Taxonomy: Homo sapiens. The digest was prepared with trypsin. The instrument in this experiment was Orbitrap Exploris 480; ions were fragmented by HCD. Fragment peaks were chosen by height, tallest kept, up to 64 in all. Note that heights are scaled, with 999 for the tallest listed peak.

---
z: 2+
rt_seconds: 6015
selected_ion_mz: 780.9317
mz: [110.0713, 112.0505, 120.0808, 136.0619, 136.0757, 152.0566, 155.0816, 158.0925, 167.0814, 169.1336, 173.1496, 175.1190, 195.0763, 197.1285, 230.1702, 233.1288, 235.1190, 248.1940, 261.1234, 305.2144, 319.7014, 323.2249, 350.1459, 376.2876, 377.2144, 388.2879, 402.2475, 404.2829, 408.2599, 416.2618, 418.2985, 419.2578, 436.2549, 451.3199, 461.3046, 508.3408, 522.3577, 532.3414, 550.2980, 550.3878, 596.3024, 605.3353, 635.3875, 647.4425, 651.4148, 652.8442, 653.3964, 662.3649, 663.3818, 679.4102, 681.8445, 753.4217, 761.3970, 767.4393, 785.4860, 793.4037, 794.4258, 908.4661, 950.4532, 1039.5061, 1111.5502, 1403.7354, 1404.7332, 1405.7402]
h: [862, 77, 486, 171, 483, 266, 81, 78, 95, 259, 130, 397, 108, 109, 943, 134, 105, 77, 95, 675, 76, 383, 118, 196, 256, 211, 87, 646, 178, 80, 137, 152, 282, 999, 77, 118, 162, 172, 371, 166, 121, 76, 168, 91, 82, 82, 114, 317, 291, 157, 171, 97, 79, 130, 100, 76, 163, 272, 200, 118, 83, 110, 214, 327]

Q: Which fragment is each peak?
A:
451.3199,y1+
522.3577,y2+
653.3964,y3+
767.4393,y4+
436.2549,b1+
550.2980,b2+
663.3818,b3+
794.4258,b4+
908.4661,b5+
1039.5061,b6+
408.2599,a1+
635.3875,a3+
305.2144,whole tag

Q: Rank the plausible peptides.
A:
1. [TMTpro]-MNLMNMAK[TMTpro] (prob. 99%)